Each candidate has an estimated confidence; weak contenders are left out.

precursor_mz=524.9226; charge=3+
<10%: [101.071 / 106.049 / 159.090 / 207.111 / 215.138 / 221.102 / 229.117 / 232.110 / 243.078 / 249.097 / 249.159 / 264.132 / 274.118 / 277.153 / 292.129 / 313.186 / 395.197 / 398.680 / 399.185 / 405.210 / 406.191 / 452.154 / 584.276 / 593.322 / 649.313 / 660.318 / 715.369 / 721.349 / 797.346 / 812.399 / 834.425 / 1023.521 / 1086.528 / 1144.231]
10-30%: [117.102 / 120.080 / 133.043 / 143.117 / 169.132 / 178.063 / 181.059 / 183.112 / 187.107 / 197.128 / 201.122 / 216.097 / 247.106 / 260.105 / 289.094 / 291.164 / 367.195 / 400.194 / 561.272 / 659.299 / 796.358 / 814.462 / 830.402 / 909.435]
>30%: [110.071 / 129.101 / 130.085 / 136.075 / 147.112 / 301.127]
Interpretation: VC[Carbamidomethyl]QYIIHYEGYK
Estimated probability: 99%
Alternatives: nothing close
Modifications: carbamidomethylation on C2
Elemental formula: C73H105N17O20S
Share of listed intensity explained: 44%
Backbone bonds with an ion: 6 of 11
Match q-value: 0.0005
Protein match: Translation elongation factor EF-3 (DASC09_002270, A0AAV5QDZ7)
Position in protein: 608-619
Assignments: y1-H2O (129.101), H immonium (110.071), Y immonium (136.075), y1 (147.112), y1-NH3 (130.085), y7 (909.435), y6 (796.358), y5 (659.299), C(cam) immonium (133.043), y3 (367.195), b2 (260.105), Q immonium (101.071), internal C[Carbamidomethyl]QY (452.154), internal QYI (405.210), a2 (232.110), y6 2+ (398.680)

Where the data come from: Sample source (organism): Saccharomycopsis capsularis. Sample details: strain: CBS 5064; material: cells; treatment: sporulation conditions; medium: YM agar; time: 24 days at 25 °C. Digestion protease: trypsin. Analysis was carried out on Q Exactive. Processing: isotope clusters collapsed and converted to charge 1; other peaks left as measured.